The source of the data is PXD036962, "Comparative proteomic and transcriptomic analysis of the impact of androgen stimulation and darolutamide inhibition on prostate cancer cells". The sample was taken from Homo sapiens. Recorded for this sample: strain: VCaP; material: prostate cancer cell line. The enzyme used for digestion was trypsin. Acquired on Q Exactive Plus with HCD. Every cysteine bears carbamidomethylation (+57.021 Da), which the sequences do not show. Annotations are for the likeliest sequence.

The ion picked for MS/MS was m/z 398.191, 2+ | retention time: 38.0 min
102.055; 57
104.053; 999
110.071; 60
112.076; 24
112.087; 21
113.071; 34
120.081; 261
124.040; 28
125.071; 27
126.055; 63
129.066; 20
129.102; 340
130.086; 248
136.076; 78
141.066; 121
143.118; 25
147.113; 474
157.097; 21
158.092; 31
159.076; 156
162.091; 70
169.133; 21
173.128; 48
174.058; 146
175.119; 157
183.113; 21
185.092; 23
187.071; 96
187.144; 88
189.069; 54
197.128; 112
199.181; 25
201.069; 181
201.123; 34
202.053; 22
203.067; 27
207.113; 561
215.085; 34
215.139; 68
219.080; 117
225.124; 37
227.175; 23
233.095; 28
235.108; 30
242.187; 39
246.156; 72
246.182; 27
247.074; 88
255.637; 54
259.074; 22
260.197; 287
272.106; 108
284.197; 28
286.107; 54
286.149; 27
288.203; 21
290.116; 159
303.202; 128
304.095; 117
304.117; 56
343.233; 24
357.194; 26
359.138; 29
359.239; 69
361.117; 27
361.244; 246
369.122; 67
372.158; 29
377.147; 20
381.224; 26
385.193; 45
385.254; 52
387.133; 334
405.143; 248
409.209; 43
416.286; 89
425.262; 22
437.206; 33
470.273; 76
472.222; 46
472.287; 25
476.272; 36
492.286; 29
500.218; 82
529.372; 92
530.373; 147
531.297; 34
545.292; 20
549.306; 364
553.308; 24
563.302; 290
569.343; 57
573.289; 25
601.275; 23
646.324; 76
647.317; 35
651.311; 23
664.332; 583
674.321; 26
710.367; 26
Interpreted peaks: y1 +K (147.113), y2 +I (260.197), y3 +T (361.244), y4 +M (492.286), y5 +G (549.306), y6 +D (664.332), b2 +MD (247.074), b3 +G (304.095), y1-H2O (129.102), y1-NH3 (130.086), y2-H2O (242.187), y3-H2O (343.233), y5-H2O (531.297), y6-H2O (646.324), a2 (219.080), internal GMT-H2O (272.106), internal GMT (290.116), internal DGMT (405.143), immonium M (104.053)
Best hit: MDGMTIK [0.99]
PTMs: none
Formula: C32H58N8O11S2
Calculated mass: 794.3666 Da
Cleavages seen: 6 of 6
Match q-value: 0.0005